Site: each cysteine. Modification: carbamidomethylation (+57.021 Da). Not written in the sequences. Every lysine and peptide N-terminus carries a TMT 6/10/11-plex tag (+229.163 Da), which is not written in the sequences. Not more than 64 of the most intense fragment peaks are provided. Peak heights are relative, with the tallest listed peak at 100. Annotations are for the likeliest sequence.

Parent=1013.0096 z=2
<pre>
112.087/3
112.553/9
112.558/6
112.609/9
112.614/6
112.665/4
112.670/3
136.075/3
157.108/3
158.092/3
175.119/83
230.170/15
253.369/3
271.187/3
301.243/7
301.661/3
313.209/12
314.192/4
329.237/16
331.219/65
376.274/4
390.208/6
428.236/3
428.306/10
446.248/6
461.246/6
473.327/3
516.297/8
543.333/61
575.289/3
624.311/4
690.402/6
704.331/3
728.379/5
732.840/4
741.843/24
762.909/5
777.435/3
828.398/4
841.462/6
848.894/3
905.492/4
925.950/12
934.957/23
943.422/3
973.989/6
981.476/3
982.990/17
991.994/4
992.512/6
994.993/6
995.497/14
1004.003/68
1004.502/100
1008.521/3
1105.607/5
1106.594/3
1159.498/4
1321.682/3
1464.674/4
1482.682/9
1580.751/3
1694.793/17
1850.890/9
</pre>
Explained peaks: 112.087: Imm-R-NH3; 157.108: y1-H2O; 158.092: y1-NH3; 175.119: y1; 230.170: cleaved tag; 301.243: a1; 313.209: y2-H2O; 314.192: y2-NH3; 329.237: b1; 331.219: y2; 428.236: y3-H2O; 428.306: b2; 446.248: y3; 543.333: b3; 575.289: y4; 690.402: b4; 704.331: y5; 732.840: y12-H2O++; 741.843: y12++; 777.435: b5; 848.894: y14++; 905.492: b6; 925.950: b14++; 1004.003: precursor-H2O++; 1004.502: precursor-NH3++; 1105.607: b8; 1321.682: b10; 1464.674: y12-H2O; 1482.682: y12; 1694.793: b13; 1850.890: b14
Suggested sequence: VVDFSQSLSEEEDRR
Confidence in the match: near certain
Modifications: only the fixed ones
Formula: C82[13C]4H138N23[15N]O32
Theoretical neutral mass: 2024.0014 Da
Explained intensity: 74%
Observed mass: 2024.005 Da
Residues whose order the peaks leave open: S7-L8, S9-E10

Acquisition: The biological material was derived from Oceanidesulfovibrio marinus. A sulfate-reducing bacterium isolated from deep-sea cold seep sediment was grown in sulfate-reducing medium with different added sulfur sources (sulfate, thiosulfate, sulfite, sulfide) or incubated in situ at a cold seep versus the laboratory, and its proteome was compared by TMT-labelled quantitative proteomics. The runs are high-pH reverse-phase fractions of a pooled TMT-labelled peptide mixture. Digestion of the proteins employed trypsin. MS instrument: Q Exactive Plus | fragmentation: HCD.